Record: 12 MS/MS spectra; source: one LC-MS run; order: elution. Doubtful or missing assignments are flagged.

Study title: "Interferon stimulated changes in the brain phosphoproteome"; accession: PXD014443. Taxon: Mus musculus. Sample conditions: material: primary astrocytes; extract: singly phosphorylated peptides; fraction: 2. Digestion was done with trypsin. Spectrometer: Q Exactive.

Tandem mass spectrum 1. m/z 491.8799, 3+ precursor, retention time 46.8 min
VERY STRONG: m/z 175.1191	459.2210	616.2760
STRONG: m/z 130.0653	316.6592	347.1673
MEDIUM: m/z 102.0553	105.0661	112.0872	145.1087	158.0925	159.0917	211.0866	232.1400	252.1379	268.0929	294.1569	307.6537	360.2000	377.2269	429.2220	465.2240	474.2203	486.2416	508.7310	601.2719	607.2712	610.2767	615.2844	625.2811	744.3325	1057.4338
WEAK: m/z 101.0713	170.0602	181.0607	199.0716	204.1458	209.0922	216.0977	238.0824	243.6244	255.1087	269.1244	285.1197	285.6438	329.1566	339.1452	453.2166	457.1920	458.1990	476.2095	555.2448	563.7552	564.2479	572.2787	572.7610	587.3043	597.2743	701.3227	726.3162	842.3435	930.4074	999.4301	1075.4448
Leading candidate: (itraq4)-SQS(ph)WEERGDR
Match confidence: 0.99
Error: +0.8 ppm | Matched intensity: 57% | From protein: GRB10-interacting GYF protein 2 (Gigyf2, Q6Y7W8) | Neutral mass: 1472.618 Da | Order taken from the database: W4-E5, G8-D9
Annotation: y1 = 175.1191, y3 = 347.1673, y4^2 = 252.1379, y5^2 = 316.6592, y7^2 = 474.2203, b1 = 232.1400, b2 = 360.2000, y1-17 = 158.0925, y3-18 = 329.1566, y4-17 = 486.2416, y4-17^2 = 243.6244, y5-17 = 615.2844, y5-18^2 = 307.6537, y7-17 = 930.4074, y8-98^2 = 508.7310, y9-98^2 = 572.7610, b3-98 = 429.2220, b9-98^2 = 601.2719, a1 = 204.1458, prec-98^3 = 459.2210, int ERGD = 458.1990, Imm-Q = 101.0713, Imm-E = 102.0553, Imm-R-17 = 112.0872, Imm-W = 159.0917, cleaved tag = 145.1087

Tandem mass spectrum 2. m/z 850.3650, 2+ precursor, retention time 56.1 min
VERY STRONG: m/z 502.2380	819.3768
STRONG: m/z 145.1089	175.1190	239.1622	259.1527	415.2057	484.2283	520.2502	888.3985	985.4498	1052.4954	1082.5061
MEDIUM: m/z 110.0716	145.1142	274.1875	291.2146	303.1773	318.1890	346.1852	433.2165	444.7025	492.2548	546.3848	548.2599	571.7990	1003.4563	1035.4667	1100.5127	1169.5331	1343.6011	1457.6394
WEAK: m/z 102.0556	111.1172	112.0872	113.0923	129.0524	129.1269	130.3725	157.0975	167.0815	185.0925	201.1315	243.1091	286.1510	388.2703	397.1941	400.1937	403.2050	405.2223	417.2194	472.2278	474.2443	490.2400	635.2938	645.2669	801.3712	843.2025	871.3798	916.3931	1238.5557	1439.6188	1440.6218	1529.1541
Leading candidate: (itraq4)-NSSSPPS(ph)PSSMNQR
Match confidence: 0.99
Error: -0.0 ppm | Matched intensity: 62% | From protein: Interferon regulatory factor 2-binding protein 2 (Irf2bp2, E9Q1P8) | Neutral mass: 1698.715 Da | Order taken from the database: P5-S7, P8-S9
Annotation: y1 = 175.1190, y2 = 303.1773, y3 = 417.2194, y4 = 548.2599, y5 = 635.2938, y7 = 819.3768, b1 = 259.1527, b2 = 346.1852, b3 = 433.2165, b4 = 520.2502, y2-17 = 286.1510, y3-17 = 400.1937, y8-98 = 888.3985, y8-98^2 = 444.7025, y9-98 = 985.4498, y10-98 = 1082.5061, y11-98 = 1169.5331, y13-98 = 1343.6011, b3-18 = 415.2057, b4-18 = 502.2380, a2 = 318.1890, a3 = 405.2223, a4 = 492.2548, prec-98^2 = 801.3712, int SP-28 = 157.0975, int SP-18 = 167.0815, int SP = 185.0925, int NQ = 243.1091, int PSSMNQ = 645.2669, Imm-R-17 = 112.0872, cleaved tag = 145.1089

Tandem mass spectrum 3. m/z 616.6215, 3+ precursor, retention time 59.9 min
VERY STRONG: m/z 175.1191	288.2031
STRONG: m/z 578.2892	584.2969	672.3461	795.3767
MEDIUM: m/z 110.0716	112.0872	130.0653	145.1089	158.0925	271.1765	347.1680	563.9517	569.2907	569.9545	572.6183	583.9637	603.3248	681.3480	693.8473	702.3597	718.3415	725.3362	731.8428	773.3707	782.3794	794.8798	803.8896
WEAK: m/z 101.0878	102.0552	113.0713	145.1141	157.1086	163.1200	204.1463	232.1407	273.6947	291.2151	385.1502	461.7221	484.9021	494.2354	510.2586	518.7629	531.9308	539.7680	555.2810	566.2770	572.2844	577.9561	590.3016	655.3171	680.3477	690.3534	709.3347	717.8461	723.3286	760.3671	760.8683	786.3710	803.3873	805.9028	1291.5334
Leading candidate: (itraq4)-SDS(ph)SGSTRRSWELR
Match confidence: 0.35
Next best: (itraq4)-SDSS(ph)GSTRRSWELR (0.25); (itraq4)-SDSSGSTRRS(ph)WELR (0.15); (itraq4)-SDSSGS(ph)TRRSWELR (0.10)
The doubt is over which residue is modified.
Neutral mass: 1846.843 Da
Annotation (first sequence): y1 = 175.1191, y2 = 288.2031, y4 = 603.3248, y5 = 690.3534, b1 = 232.1407, b2 = 347.1680, y1-18 = 157.1086, y1-17 = 158.0925, y2-17 = 271.1765, y5-18 = 672.3461, y12-98^2 = 702.3597, b12-98^2 = 731.8428, a1 = 204.1463, prec-98^3 = 583.9637, Imm-E = 102.0552, Imm-R-17 = 112.0872, cleaved tag = 145.1089

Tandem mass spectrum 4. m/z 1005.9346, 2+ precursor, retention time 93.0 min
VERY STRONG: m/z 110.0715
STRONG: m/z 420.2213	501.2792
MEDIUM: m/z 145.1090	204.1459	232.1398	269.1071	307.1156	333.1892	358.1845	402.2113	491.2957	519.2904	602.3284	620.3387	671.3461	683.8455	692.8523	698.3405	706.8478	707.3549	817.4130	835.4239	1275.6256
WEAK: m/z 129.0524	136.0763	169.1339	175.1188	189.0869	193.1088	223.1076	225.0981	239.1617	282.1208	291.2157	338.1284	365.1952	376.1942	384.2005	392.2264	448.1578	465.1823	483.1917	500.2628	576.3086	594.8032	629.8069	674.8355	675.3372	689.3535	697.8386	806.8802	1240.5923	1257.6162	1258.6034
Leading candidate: (itraq4)-STSVTSQIS(ph)NGSHMSYT
Match confidence: 0.55
Next best: (itraq4)-STSVTS(ph)QISNGSHMSYT (0.30); (itraq4)-STSVTSQISNGS(ph)HMSYT (0.05)
The doubt is over which residue is modified.
From protein: Serine/threonine-protein kinase TAO1 (Taok1, Q5F2E8) | Neutral mass: 2009.855 Da
Annotation (first sequence): b1 = 232.1398, b2 = 333.1892, b3 = 420.2213, b4 = 519.2904, b5 = 620.3387, b7 = 835.4239, y4-18 = 483.1917, b3-18 = 402.2113, b4-18 = 501.2792, b5-18 = 602.3284, b6-18 = 689.3535, b7-18 = 817.4130, b12-98 = 1275.6256, b13-98^2 = 706.8478, a1 = 204.1459, a3 = 392.2264, a4 = 491.2957, int TS = 189.0869, int SH = 225.0981, int HM = 269.1071, int GSH = 282.1208, Imm-H = 110.0715, Imm-Y = 136.0763, cleaved tag = 145.1090, b13-98^2 M+1 = 707.3549

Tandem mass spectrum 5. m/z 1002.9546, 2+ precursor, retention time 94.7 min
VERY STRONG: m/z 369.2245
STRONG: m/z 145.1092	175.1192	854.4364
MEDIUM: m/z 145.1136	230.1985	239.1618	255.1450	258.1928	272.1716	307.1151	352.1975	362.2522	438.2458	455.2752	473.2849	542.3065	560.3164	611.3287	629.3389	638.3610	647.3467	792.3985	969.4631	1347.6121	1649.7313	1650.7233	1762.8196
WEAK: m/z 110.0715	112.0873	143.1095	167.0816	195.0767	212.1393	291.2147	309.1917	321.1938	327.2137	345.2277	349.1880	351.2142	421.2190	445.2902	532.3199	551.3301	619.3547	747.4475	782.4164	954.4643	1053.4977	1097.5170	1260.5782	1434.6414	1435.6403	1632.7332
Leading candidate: (itraq4)-LSQSSYQDSESLS(ph)PPR
Match confidence: 0.99
Error: -0.6 ppm | Matched intensity: 80% | From protein: Lamina-associated polypeptide 2, isoforms alpha/zeta (Tmpo, Q61033) | Neutral mass: 2003.895 Da | Order taken from the database: Y6-D8, S9-S13
Annotation: y1 = 175.1192, y2 = 272.1716, y3 = 369.2245, b1 = 258.1928, b2 = 345.2277, b3 = 473.2849, b4 = 560.3164, b5 = 647.3467, b8 = 1053.4977, y2-17 = 255.1450, y3-18 = 351.2142, y3-17 = 352.1975, y4-98 = 438.2458, y5-98 = 551.3301, y6-98 = 638.3610, y8-98 = 854.4364, y9-98 = 969.4631, y10-98 = 1097.5170, y11-98 = 1260.5782, y12-98 = 1347.6121, y13-98 = 1434.6414, y15-98 = 1649.7313, b2-18 = 327.2137, b3-18 = 455.2752, b4-18 = 542.3065, b5-18 = 629.3389, b6-18 = 792.3985, a1 = 230.1985, a3 = 445.2902, a4 = 532.3199, a5 = 619.3547, Imm-R-17 = 112.0873, cleaved tag = 145.1092, y13-98 M+1 = 1435.6403, y15-98 M+1 = 1650.7233

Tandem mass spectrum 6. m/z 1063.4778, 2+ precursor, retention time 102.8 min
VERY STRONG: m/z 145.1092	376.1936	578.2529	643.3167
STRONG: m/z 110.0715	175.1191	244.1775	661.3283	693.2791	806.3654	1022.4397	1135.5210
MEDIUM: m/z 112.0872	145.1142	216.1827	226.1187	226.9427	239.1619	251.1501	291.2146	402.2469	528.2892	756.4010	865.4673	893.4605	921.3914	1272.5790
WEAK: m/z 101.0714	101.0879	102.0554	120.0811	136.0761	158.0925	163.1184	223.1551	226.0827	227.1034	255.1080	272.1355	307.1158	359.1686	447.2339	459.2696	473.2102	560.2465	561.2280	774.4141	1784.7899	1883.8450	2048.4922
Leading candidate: (itraq4)-VASGS(ph)DLHLTDIDSDSNR
Match confidence: 0.99
Error: -1.7 ppm | Matched intensity: 79% | From protein: Unconventional myosin-XVIIIa (Myo18a, Q9JMH9) | Neutral mass: 2124.941 Da | Order taken from the database: A2-S3, S5-L7, S14-D15, S16-N17
Annotation: y1 = 175.1191, y3 = 376.1936, y5 = 578.2529, y6 = 693.2791, y7 = 806.3654, y8 = 921.3914, y9 = 1022.4397, y10 = 1135.5210, y11 = 1272.5790, b1 = 244.1775, b3 = 402.2469, b4 = 459.2696, y1-17 = 158.0925, y2-17 = 272.1355, y3-17 = 359.1686, y4-18 = 473.2102, y5-18 = 560.2465, y5-17 = 561.2280, y17-98 = 1784.7899, b5-98 = 528.2892, b6-98 = 643.3167, b7-98 = 756.4010, b8-98 = 893.4605, a1 = 216.1827, int LH-28 = 223.1551, int LH = 251.1501, Imm-H = 110.0715, Imm-R-17 = 112.0872, cleaved tag = 145.1092

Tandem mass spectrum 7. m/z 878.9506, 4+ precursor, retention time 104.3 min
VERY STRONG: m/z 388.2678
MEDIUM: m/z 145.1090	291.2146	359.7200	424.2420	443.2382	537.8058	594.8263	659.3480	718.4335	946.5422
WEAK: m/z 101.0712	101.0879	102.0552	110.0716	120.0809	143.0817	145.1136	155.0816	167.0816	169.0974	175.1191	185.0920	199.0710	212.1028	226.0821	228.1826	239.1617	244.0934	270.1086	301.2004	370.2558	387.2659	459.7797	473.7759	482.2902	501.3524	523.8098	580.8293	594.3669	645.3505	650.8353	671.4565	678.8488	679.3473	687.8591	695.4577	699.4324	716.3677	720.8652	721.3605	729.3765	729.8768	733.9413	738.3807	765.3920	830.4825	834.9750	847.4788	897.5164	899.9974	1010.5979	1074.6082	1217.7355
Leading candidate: (itraq4)-VSK(itraq4)DEVQNEGTAAESDS(ph)PLK(itraq4)EDGLLPK(itraq4)
Match confidence: 0.95
Error: -1.4 ppm | Matched intensity: 73% | From protein: Cell cycle and apoptosis regulator protein 2 (Ccar2, Q8VDP4) | Neutral mass: 3511.773 Da | Order taken from the database: V1-D4, A12-S17, P18-L19, K20-D22, G23-L24
Annotation: y1 = 291.2146, y2 = 388.2678, y3 = 501.3524, y5 = 671.4565, y8^2 = 594.3669, y10^2 = 699.4324, b4 = 718.4335, b4^2 = 359.7200, b5 = 847.4788, b5^2 = 424.2420, b6 = 946.5422, b6^2 = 473.7759, b7 = 1074.6082, b7^2 = 537.8058, b8^2 = 594.8263, b9^2 = 659.3480, b10^2 = 687.8591, b11^2 = 738.3807, y2-18 = 370.2558, y7-18 = 897.5164, y11-98^2 = 733.9413, y13-98^2 = 834.9750, b9-17^2 = 650.8353, b10-18^2 = 678.8488, b10-17^2 = 679.3473, b11-18^2 = 729.3765, b12-17^2 = 765.3920, int AA = 143.0817, int NE-18 = 226.0821, int NE = 244.0934, Imm-Q = 101.0712, Imm-E = 102.0552, cleaved tag = 145.1090, b11-18^2 M+1 = 729.8768

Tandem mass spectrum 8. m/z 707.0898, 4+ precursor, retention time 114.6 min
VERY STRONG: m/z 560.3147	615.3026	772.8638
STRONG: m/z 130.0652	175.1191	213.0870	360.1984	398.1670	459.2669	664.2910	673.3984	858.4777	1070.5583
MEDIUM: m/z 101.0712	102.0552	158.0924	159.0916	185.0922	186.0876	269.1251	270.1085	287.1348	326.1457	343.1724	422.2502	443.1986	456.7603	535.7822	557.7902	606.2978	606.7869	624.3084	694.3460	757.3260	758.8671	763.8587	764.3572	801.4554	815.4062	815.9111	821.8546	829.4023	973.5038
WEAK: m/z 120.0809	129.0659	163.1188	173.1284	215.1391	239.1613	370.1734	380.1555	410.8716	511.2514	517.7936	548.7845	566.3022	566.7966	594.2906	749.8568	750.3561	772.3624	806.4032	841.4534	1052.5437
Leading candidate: (itraq4)-TLGRRDS(ph)SDDWEIPDGQITVGQR
Match confidence: 0.70
Next best: (itraq4)-T(ph)LGRRDSSDDWEIPDGQITVGQR (0.25); (itraq4)-TLGRRDSS(ph)DDWEIPDGQITVGQR (0.05)
The doubt is over which residue is modified.
From protein: Serine/threonine-protein kinase B-raf (Braf, P28028) | Neutral mass: 2824.330 Da
Annotation (first sequence): y1 = 175.1191, y3 = 360.1984, y4 = 459.2669, y5 = 560.3147, y6 = 673.3984, y7 = 801.4554, y8 = 858.4777, y9 = 973.5038, y10 = 1070.5583, y10^2 = 535.7822, b6^2 = 422.2502, b10^2 = 664.2910, b10^3 = 443.1986, b11^2 = 757.3260, b12^2 = 821.8546, y1-17 = 158.0924, y3-17 = 343.1724, y8-17 = 841.4534, y10-18 = 1052.5437, b7-98^2 = 456.7603, b9-98^2 = 557.7902, b10-98^2 = 615.3026, b12-98^2 = 772.8638, b13-98^2 = 829.4023, int PD-28 = 185.0922, int GQ = 186.0876, int PD = 213.0870, int IT = 215.1391, int PDG = 270.1085, int PDGQ = 398.1670, int PDGQI = 511.2514, Imm-Q = 101.0712, Imm-E = 102.0552, Imm-W = 159.0916

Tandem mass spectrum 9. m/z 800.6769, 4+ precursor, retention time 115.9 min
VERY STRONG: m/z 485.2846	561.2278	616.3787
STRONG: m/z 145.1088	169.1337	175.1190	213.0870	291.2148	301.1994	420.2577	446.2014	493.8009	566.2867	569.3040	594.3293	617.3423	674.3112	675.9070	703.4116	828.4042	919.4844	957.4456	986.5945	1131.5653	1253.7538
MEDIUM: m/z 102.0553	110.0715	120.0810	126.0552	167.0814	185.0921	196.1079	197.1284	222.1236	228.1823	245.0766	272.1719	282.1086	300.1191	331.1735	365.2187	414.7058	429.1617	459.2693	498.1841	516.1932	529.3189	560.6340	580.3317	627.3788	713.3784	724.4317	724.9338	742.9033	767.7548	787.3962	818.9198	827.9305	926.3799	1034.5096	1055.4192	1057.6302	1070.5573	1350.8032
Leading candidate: (itraq4)-ADDDIIQK(itraq4)PAETS(ph)PPPVAPK(itraq4)PMTLR
Match confidence: 0.80
Next best: (itraq4)-ADDDIIQK(itraq4)PAET(ph)SPPPVAPK(itraq4)PMTLR (0.20)
The doubt is over which residue is modified.
From protein: Cordon-bleu protein-like 1 (Cobll1, Q3UMF0) | Neutral mass: 3198.678 Da
Annotation (first sequence): y1 = 175.1190, y5 = 617.3423, y7 = 986.5945, y7^2 = 493.8009, y8 = 1057.6302, y8^2 = 529.3189, y10 = 1253.7538, y10^2 = 627.3788, y11 = 1350.8032, y11^2 = 675.9070, y12^2 = 724.4317, b2 = 331.1735, b3 = 446.2014, b4 = 561.2278, b5 = 674.3112, b6 = 787.3962, b8^2 = 594.3293, y7-17^2 = 485.2846, b13-98^2 = 827.9305, int PPVA = 365.2187, Imm-E = 102.0553, cleaved tag = 145.1088, y12^2 M+1 = 724.9338

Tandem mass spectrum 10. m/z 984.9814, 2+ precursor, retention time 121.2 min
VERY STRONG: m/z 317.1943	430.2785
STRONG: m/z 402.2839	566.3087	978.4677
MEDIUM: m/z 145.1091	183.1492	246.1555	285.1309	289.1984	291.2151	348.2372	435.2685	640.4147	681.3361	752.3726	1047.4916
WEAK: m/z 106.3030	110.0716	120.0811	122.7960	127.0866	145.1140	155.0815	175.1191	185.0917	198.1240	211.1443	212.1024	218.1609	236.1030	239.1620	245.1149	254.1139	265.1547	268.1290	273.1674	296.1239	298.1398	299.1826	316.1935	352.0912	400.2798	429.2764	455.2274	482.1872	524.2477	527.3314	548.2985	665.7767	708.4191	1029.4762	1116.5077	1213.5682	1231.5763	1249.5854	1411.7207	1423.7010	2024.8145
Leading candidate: (itraq4)-TAIPLPSS(ph)PEADMSGK(itraq4)
Match confidence: 0.98
Error: -1.8 ppm | Matched intensity: 79% | From protein: NUAK family SNF1-like kinase 1 (Nuak1, Q641K5) | Neutral mass: 1967.948 Da | Order taken from the database: P6-S8, P9-E10
Annotation: y1 = 291.2151, y2 = 348.2372, y3 = 435.2685, y4 = 566.3087, y5 = 681.3361, y6 = 752.3726, y8 = 978.4677, b1 = 246.1555, b2 = 317.1943, b3 = 430.2785, b4 = 527.3314, b5 = 640.4147, y4-18 = 548.2985, y9-98 = 1047.4916, y9-98^2 = 524.2477, y11-98 = 1231.5763, b2-18 = 299.1826, a1 = 218.1609, a2 = 289.1984, a3 = 402.2839, int IP-28 = 183.1492, int PS = 185.0917, int IP = 211.1443, int PEA = 298.1398, int PSS(ph) = 352.0912, cleaved tag = 145.1091

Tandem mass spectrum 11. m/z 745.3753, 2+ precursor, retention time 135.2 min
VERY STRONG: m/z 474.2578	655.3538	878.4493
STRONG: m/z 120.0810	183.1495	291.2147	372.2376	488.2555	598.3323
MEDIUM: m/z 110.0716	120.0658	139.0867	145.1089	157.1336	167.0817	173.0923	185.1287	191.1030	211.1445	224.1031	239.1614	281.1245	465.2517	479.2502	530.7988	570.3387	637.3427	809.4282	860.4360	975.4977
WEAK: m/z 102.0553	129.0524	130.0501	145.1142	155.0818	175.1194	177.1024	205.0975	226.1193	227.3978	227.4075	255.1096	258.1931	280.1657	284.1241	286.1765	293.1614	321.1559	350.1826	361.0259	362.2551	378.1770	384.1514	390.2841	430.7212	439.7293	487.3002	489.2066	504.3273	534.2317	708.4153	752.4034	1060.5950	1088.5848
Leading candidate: (itraq4)-LGGPEGPGS(ph)PLLAT
Match confidence: 0.99
Error: +0.9 ppm | Matched intensity: 41% | From protein: INO80 complex subunit B (Ino80b, Q99PT3) | Neutral mass: 1488.736 Da | Order taken from the database: P4-E5, S9-L12
Annotation: y1 = 120.0658, y2 = 191.1030, b1 = 258.1931, b3 = 372.2376, b5 = 598.3323, b6 = 655.3538, b7 = 752.4034, b8 = 809.4282, y1-18 = 102.0553, y2-18 = 173.0923, y3-18 = 286.1765, b6-18 = 637.3427, b9-98 = 878.4493, b10-98 = 975.4977, b11-98 = 1088.5848, a5 = 570.3387, int GPE = 284.1241, cleaved tag = 145.1089

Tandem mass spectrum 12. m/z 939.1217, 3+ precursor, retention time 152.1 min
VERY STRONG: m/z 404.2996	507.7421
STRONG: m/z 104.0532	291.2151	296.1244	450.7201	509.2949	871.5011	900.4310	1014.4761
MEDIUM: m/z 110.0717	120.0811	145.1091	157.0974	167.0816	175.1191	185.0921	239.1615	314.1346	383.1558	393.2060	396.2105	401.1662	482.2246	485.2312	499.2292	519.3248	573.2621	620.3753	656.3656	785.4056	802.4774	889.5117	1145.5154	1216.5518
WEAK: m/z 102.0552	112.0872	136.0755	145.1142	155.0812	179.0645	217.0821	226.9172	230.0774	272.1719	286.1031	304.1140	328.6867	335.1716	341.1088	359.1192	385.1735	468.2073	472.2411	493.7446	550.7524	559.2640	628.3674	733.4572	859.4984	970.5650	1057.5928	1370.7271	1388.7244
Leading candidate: (itraq4)-HNLFEDNMALPSESVSS(ph)LTDLK(itraq4)
Match confidence: 0.85
Next best: (itraq4)-HNLFEDNMALPSESVS(ph)SLTDLK(itraq4) (0.15)
The doubt is over which residue is modified.
Error: +1.5 ppm | Matched intensity: 82% | From protein: Protein Niban 1 (Niban1, Q3UW53) | Neutral mass: 2814.343 Da | Order taken from the database: H1-N2, L10-S17
Annotation (first sequence): y1 = 291.2151, y2 = 404.2996, y3 = 519.3248, y4 = 620.3753, y5 = 733.4572, b2 = 396.2105, b3 = 509.2949, b4 = 656.3656, b4^2 = 328.6867, b5 = 785.4056, b5^2 = 393.2060, b6 = 900.4310, b6^2 = 450.7201, b7 = 1014.4761, b7^2 = 507.7421, b8 = 1145.5154, b8^2 = 573.2621, b9 = 1216.5518, y6-98 = 802.4774, y7-98 = 889.5117, b7-17^2 = 499.2292, a4 = 628.3674, int PS-28 = 157.0974, int PS-18 = 167.0816, int PS = 185.0921, int SE = 217.0821, int DN = 230.0774, int SES-18 = 286.1031, int PSE-18 = 296.1244, int SES = 304.1140, int PSE = 314.1346, int EDN-18 = 341.1088, int EDN = 359.1192, int PSES = 401.1662, Imm-E = 102.0552, Imm-M = 104.0532, Imm-H = 110.0717, Imm-F = 120.0811, cleaved tag = 145.1091